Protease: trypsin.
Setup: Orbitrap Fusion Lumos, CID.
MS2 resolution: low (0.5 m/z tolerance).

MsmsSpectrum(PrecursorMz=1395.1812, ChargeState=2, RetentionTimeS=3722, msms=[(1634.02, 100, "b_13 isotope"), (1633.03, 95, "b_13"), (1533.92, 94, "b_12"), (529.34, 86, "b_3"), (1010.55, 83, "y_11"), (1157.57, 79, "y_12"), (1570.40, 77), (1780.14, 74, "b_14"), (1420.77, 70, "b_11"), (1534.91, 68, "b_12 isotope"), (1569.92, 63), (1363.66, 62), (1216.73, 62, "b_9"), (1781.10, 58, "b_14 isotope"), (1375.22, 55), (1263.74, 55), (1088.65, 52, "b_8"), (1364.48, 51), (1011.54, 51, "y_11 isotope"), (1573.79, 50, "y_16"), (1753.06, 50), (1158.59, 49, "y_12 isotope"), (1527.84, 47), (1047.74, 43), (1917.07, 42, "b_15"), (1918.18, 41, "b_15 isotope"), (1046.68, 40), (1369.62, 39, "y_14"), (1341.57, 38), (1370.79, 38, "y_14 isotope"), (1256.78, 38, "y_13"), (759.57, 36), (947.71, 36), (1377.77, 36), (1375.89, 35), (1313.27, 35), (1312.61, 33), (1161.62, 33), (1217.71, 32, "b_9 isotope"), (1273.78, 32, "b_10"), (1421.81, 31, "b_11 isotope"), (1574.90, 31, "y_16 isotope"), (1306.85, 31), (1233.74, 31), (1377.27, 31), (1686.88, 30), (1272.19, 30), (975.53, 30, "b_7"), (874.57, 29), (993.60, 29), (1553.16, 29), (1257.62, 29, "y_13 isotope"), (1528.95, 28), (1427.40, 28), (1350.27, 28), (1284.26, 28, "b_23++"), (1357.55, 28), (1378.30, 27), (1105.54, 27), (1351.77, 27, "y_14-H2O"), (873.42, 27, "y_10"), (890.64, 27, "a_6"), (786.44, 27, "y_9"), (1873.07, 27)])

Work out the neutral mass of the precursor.
Result 2788.348 Da; calc: (m/z − 1.00728) × 2.

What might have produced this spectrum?
[TMT6plex]-LADQC[Carbamidomethyl]TGLQGFLVFHSFGGGTGSGF
Estimated probability: 99%
Lower-ranked matches: none

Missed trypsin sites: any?
It has none.

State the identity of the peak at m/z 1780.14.
Peak at m/z 1780.14, assigned b_14: the first 14 residues (LADQCTGLQGFLVF), charge 1+.

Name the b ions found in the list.
b3, b7, b8, b9, b10, b11, b12, b13, b14, b15 and b23.

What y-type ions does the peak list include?
y9, y10, y11, y12, y13, y14 and y16.